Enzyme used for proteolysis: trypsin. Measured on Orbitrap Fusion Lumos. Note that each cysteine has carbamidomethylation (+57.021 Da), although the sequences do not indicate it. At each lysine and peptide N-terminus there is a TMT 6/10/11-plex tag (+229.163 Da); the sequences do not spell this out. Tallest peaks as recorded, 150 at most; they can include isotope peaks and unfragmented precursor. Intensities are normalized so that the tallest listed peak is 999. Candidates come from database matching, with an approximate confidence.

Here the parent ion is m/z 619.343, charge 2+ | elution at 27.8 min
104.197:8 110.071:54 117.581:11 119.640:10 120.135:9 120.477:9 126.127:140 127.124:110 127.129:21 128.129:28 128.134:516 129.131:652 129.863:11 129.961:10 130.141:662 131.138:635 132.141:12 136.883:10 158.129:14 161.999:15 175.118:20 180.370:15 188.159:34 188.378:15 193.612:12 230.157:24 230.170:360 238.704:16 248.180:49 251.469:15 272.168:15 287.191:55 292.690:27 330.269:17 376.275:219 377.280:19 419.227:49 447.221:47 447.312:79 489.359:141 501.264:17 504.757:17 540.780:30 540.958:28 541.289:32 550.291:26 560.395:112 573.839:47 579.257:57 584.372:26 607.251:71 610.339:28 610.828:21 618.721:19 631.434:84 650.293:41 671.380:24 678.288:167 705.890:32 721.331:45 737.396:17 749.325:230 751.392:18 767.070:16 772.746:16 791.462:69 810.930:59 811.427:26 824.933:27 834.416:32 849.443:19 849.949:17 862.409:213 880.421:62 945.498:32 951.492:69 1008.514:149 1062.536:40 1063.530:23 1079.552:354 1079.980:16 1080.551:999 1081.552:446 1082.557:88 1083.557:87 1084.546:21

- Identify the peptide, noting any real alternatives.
  1. GCCAALK (very high, 99%)

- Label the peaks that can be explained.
  tag reporter 126.127
tag reporter 127.124
tag reporter 127.129
tag reporter 128.129
tag reporter 128.134
tag reporter 129.131
tag reporter 130.141
tag reporter 131.138
tag reporter M+1 132.141
tag ion 230.170
b1 287.191
y1 376.275
y1 M+1 377.280
a2 419.227
b2 447.221
y2 489.359
y3 560.395
a3 579.257
b3 607.251
precursor-H2O++ 610.339
precursor-NH3++ 610.828
y4 631.434
a4 650.293
b4 678.288
a5 721.331
b5 749.325
y5 791.462
a6 834.416
b6 862.409
y6 951.492

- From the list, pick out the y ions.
  y1, y2, y3, y4, y5 and y6.

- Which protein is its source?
  S-adenosyl-L-homocysteine hydrolase NAD binding domain-containing protein (AHCYL1, A0ABI7YAT9), residues 325 to 331 (shared; other genes: 1).

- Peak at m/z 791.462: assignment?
  That peak, m/z 791.462, is y5: the last 5 residues (CAALK), charge 1+.